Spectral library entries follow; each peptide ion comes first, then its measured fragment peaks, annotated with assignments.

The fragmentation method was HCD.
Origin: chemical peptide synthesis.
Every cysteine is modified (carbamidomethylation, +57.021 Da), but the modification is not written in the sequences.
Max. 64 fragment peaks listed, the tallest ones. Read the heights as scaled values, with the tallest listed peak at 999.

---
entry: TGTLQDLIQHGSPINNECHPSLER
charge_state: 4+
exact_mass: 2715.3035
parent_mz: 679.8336
mz: [110.0709, 159.0765, 175.1190, 187.1441, 214.1187, 215.1393, 242.1136, 260.1240, 327.2029, 345.2139, 355.1963, 373.2111, 449.7130, 501.2641, 582.9394, 601.3317, 615.0566, 615.3085, 619.9540, 625.9578, 626.3077, 628.2857, 631.8117, 635.8107, 636.0638, 636.3148, 640.5692, 650.0687, 650.3171, 650.5746, 663.3137, 663.9749, 664.3236, 664.5696, 670.8298, 671.0735, 671.3282, 675.3305, 675.5815, 675.8306, 701.0146, 733.3491, 733.8480, 734.0077, 738.3823, 739.3561, 776.0441, 776.3684, 782.0416, 805.3679, 805.8766, 814.0649, 819.7369, 848.0772, 853.4197, 853.7531, 872.4299, 872.7538, 873.9086, 897.9818, 898.4403, 929.4277, 937.9296, 994.4756]
i: [40, 181, 41, 102, 52, 51, 113, 225, 69, 46, 116, 47, 52, 45, 91, 191, 46, 71, 68, 60, 49, 46, 48, 100, 150, 155, 42, 45, 51, 57, 83, 91, 87, 50, 71, 144, 180, 613, 999, 754, 170, 164, 187, 49, 50, 394, 128, 439, 555, 138, 148, 45, 407, 42, 164, 307, 146, 130, 151, 42, 48, 65, 44, 45]
ann: ["imm(H)", "b2+", "y1+", "int TL-CO", null, "int TL", "b3-H2O+", "b3+", null, "a4+", "b4-H2O+", "b4+", "y7++", "b5+", "y15+++", "y5+", "y21++++", "y21++++ 13C", null, null, null, "y10++", null, null, null, null, null, null, null, null, "y17+++", null, null, null, null, null, null, "prec-H2O++++", "prec-NH3++++", "prec-NH3++++ 13C", "y18+++", "y12++", "y12++ 13C", null, "y6+", "y19+++", null, null, "y20+++", "y14++", "y14++ 13C", null, "y21+++", "b23+++", "y22+++", "y22+++ 13C", "y23+++", null, "y15++", null, null, "y16-NH3++", "y16++", "y17++"]
Conf.: very strong, 99%

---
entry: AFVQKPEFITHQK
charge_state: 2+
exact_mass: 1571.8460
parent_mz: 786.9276
mz: [101.0704, 110.0708, 120.0803, 129.1024, 136.0756, 147.1123, 149.7881, 160.1898, 175.1178, 175.3879, 177.6090, 181.0968, 191.1180, 199.1065, 204.4615, 219.1125, 227.1014, 228.1346, 239.1125, 239.1489, 240.1322, 257.1604, 258.1438, 266.1234, 273.1608, 275.1703, 277.4237, 294.1812, 312.1918, 318.1796, 324.6253, 335.2042, 367.1731, 374.1697, 377.1976, 412.2308, 480.2589, 482.7480, 487.2555, 510.2546, 513.2778, 528.2637, 531.0808, 537.2784, 571.3814, 588.2988, 599.6647, 681.3354, 697.3658, 725.3700, 726.3859, 769.4003, 812.7387, 835.4197, 853.4258, 970.4849, 999.5311, 1000.5143, 1042.3950, 1121.7533, 1128.6289, 1154.8571, 1315.5881, 1328.6377]
i: [120, 188, 290, 644, 42, 108, 67, 78, 173, 65, 74, 109, 615, 125, 70, 999, 164, 336, 208, 505, 466, 214, 213, 155, 75, 121, 81, 150, 116, 289, 76, 77, 120, 267, 76, 256, 79, 74, 111, 135, 205, 87, 74, 64, 281, 92, 76, 86, 127, 189, 99, 101, 82, 110, 115, 77, 542, 356, 81, 81, 96, 76, 81, 87]
ann: ["imm(Q)", "imm(H)", "imm(F)", "y1-H2O+", null, "y1+", null, null, null, null, null, null, "a2+", null, null, "b2+", null, null, null, null, null, "y2-H2O+", "y2-NH3+", null, null, "y2+", null, null, null, "b3+", null, null, "int THQ", "int PEF", null, "y3+", "int ITHQ", null, "int PEFI", null, "y4+", null, null, null, null, "int PEFIT", null, null, null, null, null, null, null, null, null, null, "y8+", null, null, null, null, null, null, null]
Conf.: very strong, 99%

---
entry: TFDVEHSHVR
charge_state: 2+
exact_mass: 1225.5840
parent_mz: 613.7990
mz: [101.0712, 110.0714, 120.0808, 158.0955, 175.1189, 176.1069, 177.1021, 187.1078, 203.1183, 215.1026, 221.1283, 225.0980, 235.1070, 237.1339, 249.1232, 257.1606, 263.1024, 267.1078, 274.1869, 309.1673, 318.1724, 324.1657, 344.1485, 346.1413, 362.1666, 364.1502, 364.6815, 373.6881, 382.6932, 394.2204, 411.2461, 432.2274, 435.2259, 461.2249, 463.2175, 473.1902, 480.2659, 480.7344, 481.2611, 489.7409, 491.2051, 498.2781, 563.2754, 568.2347, 572.2559, 590.2709, 604.7907, 617.3281, 618.3132, 635.3370, 687.2841, 705.2983, 729.3309, 746.3682, 747.3589, 764.3793, 774.3662, 804.3657, 846.4247, 863.4484, 960.4624, 961.4546, 978.4744, 1125.5443]
i: [31, 107, 129, 23, 207, 38, 53, 98, 25, 43, 999, 68, 23, 28, 216, 20, 104, 39, 89, 42, 125, 24, 19, 42, 23, 453, 23, 87, 45, 61, 130, 74, 34, 20, 30, 18, 20, 28, 41, 95, 20, 355, 78, 28, 23, 32, 22, 37, 46, 523, 18, 36, 33, 60, 34, 424, 21, 34, 22, 223, 36, 70, 480, 23]
ann: [null, "imm(H)", "imm(F)", null, "y1+", null, null, "int DV-CO", null, "int DV", "a2+", "int HS", "int FD-CO", "int HV", "b2+", "y2-NH3+", "int FD", "int EH", "y2+", "y5-H2O++", "y5++", "int SHV", null, "b3-H2O+", null, "b3+", null, "y6-H2O++", "y6++", "y3-NH3+", "y3+", "y7++", "a4+", "int HSHV", "b4+", null, "y4-H2O+", "y8-H2O++", null, "y8++", null, "y4+", "y9++", null, null, null, "prec-H2O++", "y5-H2O+", "y5-NH3+", "y5+", null, null, null, "y6-H2O+", "y6-NH3+", "y6+", null, null, "y7-NH3+", "y7+", "y8-H2O+", "y8-NH3+", "y8+", "y9+"]
Conf.: very strong, 99%

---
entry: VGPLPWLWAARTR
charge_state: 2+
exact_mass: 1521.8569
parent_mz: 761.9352
mz: [120.0799, 129.1023, 136.0754, 147.1124, 159.0905, 175.1191, 183.1490, 211.1434, 226.1574, 240.1711, 243.1149, 254.1496, 256.1435, 268.1646, 276.1659, 284.1385, 339.2386, 367.2326, 375.2011, 397.2237, 486.2726, 557.3111, 570.3074, 574.3468, 578.8221, 594.8302, 608.3451, 626.3211, 626.8485, 627.3414, 675.3782, 683.8897, 703.8828, 704.3968, 712.3992, 729.9027, 730.4025, 739.9151, 743.3927, 746.4052, 752.4088, 752.9122, 753.4263, 855.5630, 856.4708, 873.5019, 892.5042, 927.9642, 1000.5387, 1042.5566, 1059.5834, 1077.0457, 1096.5907, 1112.6053, 1114.6216, 1118.6692, 1138.6327, 1139.6138, 1156.6367, 1252.7045, 1320.7854, 1348.7368, 1366.7665, 1380.6449]
i: [90, 277, 49, 56, 54, 338, 294, 92, 55, 79, 174, 584, 55, 105, 85, 137, 467, 98, 48, 91, 51, 91, 231, 106, 999, 57, 65, 50, 191, 71, 105, 366, 80, 58, 483, 59, 68, 160, 267, 61, 86, 250, 294, 53, 107, 110, 57, 48, 167, 84, 110, 48, 89, 53, 64, 52, 59, 778, 606, 56, 72, 62, 61, 48]
ann: [null, "a2+", null, null, "imm(W)", "y1+", "int PL-CO", "int PL", "a3+", null, null, "b3+", "int PW-CO", "int GPL", "y2+", "int PW", "a4+", "b4+", null, "int LPW", "y4-NH3+", "y5-NH3+", "y9-NH3++", "y5+", "y9++", null, null, null, "y10-NH3++", null, "y11-NH3++", "y11++", "y12-NH3++", null, "y12++", null, null, null, "y6-NH3+", null, null, null, "prec-NH3++", null, "y7-NH3+", "y7+", null, null, null, "y8-NH3+", "y8+", null, null, null, null, null, "y9-H2O+", "y9-NH3+", "y9+", "y10-NH3+", null, "b12+", "y11+", null]
Conf.: very strong, 99%